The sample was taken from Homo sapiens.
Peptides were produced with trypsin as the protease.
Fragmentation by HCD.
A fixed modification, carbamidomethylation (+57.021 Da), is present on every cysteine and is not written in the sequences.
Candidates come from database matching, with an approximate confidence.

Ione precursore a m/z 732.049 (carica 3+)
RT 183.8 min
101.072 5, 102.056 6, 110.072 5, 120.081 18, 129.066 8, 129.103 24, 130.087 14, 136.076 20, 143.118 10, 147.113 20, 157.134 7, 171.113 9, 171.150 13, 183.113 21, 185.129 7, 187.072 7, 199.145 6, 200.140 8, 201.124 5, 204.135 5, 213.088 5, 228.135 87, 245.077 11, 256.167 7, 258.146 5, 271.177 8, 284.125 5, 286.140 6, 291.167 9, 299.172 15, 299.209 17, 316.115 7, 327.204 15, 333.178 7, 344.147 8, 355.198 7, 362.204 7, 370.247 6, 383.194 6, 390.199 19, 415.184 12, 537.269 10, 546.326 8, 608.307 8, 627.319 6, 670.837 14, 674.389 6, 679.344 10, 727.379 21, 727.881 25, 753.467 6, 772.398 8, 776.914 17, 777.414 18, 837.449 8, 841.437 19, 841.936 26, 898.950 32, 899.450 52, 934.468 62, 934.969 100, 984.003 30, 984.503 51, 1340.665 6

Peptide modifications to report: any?
No, none to report.

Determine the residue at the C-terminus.
Lysine (K).

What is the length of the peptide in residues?
22 amino acid residues.

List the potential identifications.
1) AGVVADEVISSMRTVAAFGGEK (0.99)

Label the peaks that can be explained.
y1 at 147.11, y3 at 333.18, y4 at 390.20, y5 at 537.27, y6 at 608.31, y7 at 679.34, y12++ at 627.32, y13 at 1340.67, y13++ at 670.84, y14++ at 727.38, y15++ at 776.91, y16++ at 841.44, y17++ at 898.95, y18++ at 934.47, y19++ at 984.00, b2 at 129.07, b3 at 228.14, b4 at 327.20, y1-H2O at 129.10, y1-NH3 at 130.09, y2-H2O at 258.15, a2 at 101.07, a3 at 200.14, a4 at 299.21, internal VA-CO at 143.12, internal VA at 171.11, internal VV-CO at 171.15, internal IS-H2O at 183.11, internal AD at 187.07, internal VV at 199.15, internal IS at 201.12, internal DE at 245.08, internal GVV at 256.17, internal VAD at 286.14, internal ADE at 316.12, internal DEV at 344.15, internal VADE at 415.18, immonium E at 102.06, immonium F at 120.08, y14++ isotope at 727.88, y15++ isotope at 777.41, y16++ isotope at 841.94, y17++ isotope at 899.45, y18++ isotope at 934.97, y19++ isotope at 984.50
Apparently also in the isolation window: ETAVFINISRGDVVNQDDLYQALASGK/4 at m/z 731.63, with y2 at 204.14, y3 at 291.17, y4 at 362.20, y6 at 546.33, y7 at 674.39, y8 at 837.45